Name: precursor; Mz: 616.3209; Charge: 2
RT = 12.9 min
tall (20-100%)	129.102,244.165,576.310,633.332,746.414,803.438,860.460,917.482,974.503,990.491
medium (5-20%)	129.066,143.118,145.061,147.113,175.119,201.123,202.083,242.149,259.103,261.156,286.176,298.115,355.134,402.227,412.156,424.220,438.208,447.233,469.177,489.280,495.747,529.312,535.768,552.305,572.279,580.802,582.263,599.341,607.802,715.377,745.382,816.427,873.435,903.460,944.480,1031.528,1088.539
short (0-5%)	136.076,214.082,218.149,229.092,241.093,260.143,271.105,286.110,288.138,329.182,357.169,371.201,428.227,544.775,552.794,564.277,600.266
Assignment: AGLSSTYKYNK, very high, 99%
Molecular formula: C55H86N14O18
Calculated monoisotopic mass: 1230.6245 Da
Error: +2.3 ppm
Share of listed intensity explained: 23%
Cleavages seen: 9 of 10
Source protein: TonB-dependent receptor plug (Celly_0153, F0RGG3)
Protein's organism: Cellulophaga lytica
Measured neutral mass: 1230.627 Da
Residues whose order the peaks leave open: Y7-K8
Ions assigned: b2 129.066, y1-H2O 129.102, Y immonium 136.076, y1 147.113, b3 242.149, y2 261.156, b4 329.182, y3 424.220, y8^2+ 495.747, y10^2+ 580.802, p-NH3^2+ 607.802, y5 715.377, y6 816.427, y7 903.460, y8 990.491

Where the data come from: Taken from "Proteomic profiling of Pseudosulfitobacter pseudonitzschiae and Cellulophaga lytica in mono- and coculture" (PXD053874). The study covers Cellulophaga lytica and Pseudosulfitobacter pseudonitzschiae. The study examines how coculture on agar affects the proteomes of the marine bacteria Pseudosulfitobacter pseudonitzschiae SW and Cellulophaga lytica PlyA2, which interact through microbial hitchhiking. Monocultures of each strain and cocultures were grown on rich marine agar, with four biological replicate plates per condition, and analysed by label-free shotgun proteomics. Recorded for this sample: material: cells from agar colonies; medium: RMAR agar (1.2% agar). Digested with trypsin. Instrument and fragmentation method: Orbitrap Exploris 480, HCD.